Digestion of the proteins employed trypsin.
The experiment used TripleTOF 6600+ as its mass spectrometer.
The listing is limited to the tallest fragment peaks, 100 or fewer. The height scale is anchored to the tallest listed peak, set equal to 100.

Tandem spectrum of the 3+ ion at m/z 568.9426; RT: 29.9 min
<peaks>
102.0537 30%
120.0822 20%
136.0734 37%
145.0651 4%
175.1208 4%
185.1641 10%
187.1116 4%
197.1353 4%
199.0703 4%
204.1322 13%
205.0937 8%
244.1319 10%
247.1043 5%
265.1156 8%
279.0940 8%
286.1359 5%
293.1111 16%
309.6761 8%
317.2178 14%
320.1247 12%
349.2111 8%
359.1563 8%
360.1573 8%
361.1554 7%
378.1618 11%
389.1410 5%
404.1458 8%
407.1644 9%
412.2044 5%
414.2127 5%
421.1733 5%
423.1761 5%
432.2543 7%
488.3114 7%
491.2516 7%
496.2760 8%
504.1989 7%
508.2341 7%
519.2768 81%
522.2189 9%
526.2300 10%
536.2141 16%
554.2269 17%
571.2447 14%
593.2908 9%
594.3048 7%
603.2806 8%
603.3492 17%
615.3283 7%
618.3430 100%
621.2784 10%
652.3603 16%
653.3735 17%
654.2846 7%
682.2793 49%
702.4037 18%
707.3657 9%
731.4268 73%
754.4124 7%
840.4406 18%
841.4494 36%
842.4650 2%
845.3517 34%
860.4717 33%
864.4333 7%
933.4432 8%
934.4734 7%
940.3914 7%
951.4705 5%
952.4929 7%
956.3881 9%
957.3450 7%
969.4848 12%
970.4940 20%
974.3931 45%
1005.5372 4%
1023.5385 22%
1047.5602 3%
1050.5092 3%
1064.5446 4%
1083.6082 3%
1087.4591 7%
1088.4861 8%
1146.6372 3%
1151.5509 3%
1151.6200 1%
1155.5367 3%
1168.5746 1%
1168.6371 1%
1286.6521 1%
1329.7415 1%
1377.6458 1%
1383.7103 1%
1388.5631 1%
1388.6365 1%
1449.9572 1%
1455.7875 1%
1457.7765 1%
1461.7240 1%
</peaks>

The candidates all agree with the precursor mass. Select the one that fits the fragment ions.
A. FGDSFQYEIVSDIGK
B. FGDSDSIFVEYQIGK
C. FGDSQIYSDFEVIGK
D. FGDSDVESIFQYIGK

Answer: A, FGDSFQYEIVSDIGK. Looking at matched b and y ions, we get 15 for A, 4 for B, 4 for C and 4 for D.

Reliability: very high
Annotated peaks:
- y6, 618.3430
- y5, 519.2768
- y7, 731.4268
- b6, 682.2793
- b8, 974.3931
- immonium Y, 136.0734
- b7, 845.3517
- y8, 860.4717
- immonium E, 102.0537
- y9, 1023.5385
- immonium F, 120.0822
- b5, 554.2269
- b5-H2O, 536.2141
- internal YE, 293.1111
- y3, 317.2178
- y2, 204.1322
- b3, 320.1247
- a5, 526.2300
- b8-H2O, 956.3881
- b2, 205.0937
- internal YE-CO, 265.1156
- y6²⁺, 309.6761
- a6, 654.2846
- b8-NH3, 957.3450
- b9, 1087.4591
- internal QYE, 421.1733
- b4-H2O, 389.1410
- y9-H2O, 1005.5372
- y8-H2O, 842.4650